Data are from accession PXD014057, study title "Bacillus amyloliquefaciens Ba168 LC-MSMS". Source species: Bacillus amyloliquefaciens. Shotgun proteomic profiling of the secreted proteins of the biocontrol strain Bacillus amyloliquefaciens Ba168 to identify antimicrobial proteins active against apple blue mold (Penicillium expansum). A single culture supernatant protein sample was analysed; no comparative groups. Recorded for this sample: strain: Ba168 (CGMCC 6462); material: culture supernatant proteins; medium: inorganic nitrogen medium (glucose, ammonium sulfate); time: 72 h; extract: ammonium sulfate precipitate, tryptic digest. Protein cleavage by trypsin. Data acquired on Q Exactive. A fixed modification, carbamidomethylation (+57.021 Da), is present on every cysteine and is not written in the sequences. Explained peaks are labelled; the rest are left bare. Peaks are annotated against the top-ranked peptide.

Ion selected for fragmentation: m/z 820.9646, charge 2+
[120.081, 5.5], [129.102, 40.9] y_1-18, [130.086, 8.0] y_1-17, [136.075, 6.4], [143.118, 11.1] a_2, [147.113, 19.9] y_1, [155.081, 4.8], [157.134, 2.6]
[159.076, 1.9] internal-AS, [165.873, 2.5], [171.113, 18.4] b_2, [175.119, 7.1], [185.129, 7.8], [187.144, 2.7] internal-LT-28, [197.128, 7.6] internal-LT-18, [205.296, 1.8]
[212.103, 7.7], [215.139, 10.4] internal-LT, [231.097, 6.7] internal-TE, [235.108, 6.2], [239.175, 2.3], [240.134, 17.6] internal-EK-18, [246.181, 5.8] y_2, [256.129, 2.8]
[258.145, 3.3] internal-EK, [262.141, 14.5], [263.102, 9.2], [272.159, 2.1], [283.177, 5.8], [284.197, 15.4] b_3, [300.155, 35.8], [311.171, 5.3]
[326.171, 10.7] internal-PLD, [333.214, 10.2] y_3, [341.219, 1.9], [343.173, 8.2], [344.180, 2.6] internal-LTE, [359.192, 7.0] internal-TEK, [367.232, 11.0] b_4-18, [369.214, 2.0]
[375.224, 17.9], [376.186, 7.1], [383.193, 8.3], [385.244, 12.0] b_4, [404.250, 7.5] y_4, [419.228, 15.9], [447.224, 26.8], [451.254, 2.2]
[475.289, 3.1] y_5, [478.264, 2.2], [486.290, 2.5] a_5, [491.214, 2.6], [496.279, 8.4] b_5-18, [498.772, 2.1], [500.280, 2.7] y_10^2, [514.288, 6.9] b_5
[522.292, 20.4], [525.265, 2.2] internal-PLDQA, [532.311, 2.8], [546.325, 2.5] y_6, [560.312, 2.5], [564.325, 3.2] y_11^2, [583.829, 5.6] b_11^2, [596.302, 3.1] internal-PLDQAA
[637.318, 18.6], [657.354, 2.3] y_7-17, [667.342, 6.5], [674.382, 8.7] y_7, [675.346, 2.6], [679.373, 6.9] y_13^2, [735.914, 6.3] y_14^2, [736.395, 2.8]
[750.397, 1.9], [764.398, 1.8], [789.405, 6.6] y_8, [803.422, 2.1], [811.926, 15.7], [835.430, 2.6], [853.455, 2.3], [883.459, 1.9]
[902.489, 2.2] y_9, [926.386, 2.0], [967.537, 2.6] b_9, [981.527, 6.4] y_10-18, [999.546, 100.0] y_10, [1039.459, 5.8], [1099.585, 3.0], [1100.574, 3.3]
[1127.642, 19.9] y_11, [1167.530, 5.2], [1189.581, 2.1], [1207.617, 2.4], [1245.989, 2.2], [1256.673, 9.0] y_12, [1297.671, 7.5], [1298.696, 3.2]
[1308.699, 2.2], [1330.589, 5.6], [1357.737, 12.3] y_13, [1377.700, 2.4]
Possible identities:
1. GLLTEKPLDQAAASVK 0.99
PTMs: none
Monoisotopic mass: 1639.9145 Da
Mass error: +0.1 ppm
Bond coverage: 14 of 15
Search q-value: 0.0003
Organism: Bacillus amyloliquefaciens
Residues the ladder does not order: G1-L2